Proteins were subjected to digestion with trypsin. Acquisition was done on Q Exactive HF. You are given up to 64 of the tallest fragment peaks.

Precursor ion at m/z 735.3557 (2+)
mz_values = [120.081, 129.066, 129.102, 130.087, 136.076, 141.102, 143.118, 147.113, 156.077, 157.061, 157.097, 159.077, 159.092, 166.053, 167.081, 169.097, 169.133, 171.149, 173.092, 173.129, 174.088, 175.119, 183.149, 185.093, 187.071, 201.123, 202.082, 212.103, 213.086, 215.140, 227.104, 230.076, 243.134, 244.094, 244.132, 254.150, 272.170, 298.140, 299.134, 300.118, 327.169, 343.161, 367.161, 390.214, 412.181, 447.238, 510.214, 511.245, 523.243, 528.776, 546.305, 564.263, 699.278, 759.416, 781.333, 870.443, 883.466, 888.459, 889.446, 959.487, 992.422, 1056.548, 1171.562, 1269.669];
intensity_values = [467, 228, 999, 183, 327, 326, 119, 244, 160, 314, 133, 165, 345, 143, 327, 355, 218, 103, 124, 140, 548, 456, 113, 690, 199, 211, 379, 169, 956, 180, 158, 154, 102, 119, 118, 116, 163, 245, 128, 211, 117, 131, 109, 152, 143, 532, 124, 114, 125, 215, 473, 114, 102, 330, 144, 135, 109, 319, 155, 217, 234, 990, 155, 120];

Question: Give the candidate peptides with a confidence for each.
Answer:
  NSPDPAENVVGGWK - confident

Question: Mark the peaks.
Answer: y1-H2O = 129.102 | y1-NH3 = 130.087 | y1 = 147.113 | imm W = 159.092 | a2 = 174.088 | b2 = 202.082 | int PAE = 298.140 | b3 = 299.134 | int SPD = 300.118 | int ENV = 343.161 | y3 = 390.214 | int PAEN = 412.181 | y4 = 447.238 | y10 2+ = 528.776 | y5 = 546.305 | y7 = 759.416 | y8-H2O = 870.443 | y8 = 888.459 | y9 = 959.487 | y10 = 1056.548 | y11 = 1171.562

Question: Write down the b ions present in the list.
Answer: b2 and b3.

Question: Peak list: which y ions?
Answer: y1, y3, y4, y5, y7, y8, y9, y10 and y11.

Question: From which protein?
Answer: Glucan endo-1,3-beta-D-glucosidase 1 (ALT_8678, A0AAN4TEK3, Aspergillus lentulus), residues 891 to 904 (shared; other genes: 1).